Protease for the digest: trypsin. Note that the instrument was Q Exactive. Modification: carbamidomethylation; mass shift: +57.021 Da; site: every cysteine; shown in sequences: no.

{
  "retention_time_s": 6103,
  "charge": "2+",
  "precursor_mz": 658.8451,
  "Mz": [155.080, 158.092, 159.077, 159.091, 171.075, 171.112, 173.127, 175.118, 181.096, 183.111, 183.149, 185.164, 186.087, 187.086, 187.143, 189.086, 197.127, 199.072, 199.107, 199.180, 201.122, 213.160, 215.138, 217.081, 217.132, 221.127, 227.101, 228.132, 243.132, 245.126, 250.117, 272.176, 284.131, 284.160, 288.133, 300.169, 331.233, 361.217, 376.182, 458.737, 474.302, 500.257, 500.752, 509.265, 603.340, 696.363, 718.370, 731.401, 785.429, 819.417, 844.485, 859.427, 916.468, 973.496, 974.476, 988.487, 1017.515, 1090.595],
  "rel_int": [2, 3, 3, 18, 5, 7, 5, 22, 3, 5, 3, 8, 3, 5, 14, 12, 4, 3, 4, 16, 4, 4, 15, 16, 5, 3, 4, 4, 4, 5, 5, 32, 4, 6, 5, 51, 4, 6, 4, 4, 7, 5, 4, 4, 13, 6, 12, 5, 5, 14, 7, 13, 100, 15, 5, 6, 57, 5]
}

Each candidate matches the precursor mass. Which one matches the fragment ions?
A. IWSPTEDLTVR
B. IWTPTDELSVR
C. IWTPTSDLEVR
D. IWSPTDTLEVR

B fits best. Matched fragment ions of the b and y series: 5 for A, 11 for B, 8 for C and 4 for D.

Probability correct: 99%
Fragment ions: 158.092 -> y1-NH3 | 159.091 -> imm(W) | 171.112 -> int. TP-CO | 173.127 -> int. LS-CO | 175.118 -> y1 | 181.096 -> int. TP-H2O | 183.111 -> int. LS-H2O | 189.086 -> int. TD-CO | 199.072 -> int. TD-H2O | 199.107 -> int. TP | 201.122 -> int. LS | 215.138 -> int. EL-CO | 217.081 -> int. TD | 243.132 -> int. EL | 272.176 -> a2 | 288.133 -> int. WT | 300.169 -> b2 | 361.217 -> y3 | 458.737 -> y8++ | 474.302 -> y4 | 500.257 -> y9-H2O++ | 500.752 -> y9-NH3++ | 509.265 -> y9++ | 603.340 -> y5 | 718.370 -> y6 | 819.417 -> y7 | 916.468 -> y8 | 1017.515 -> y9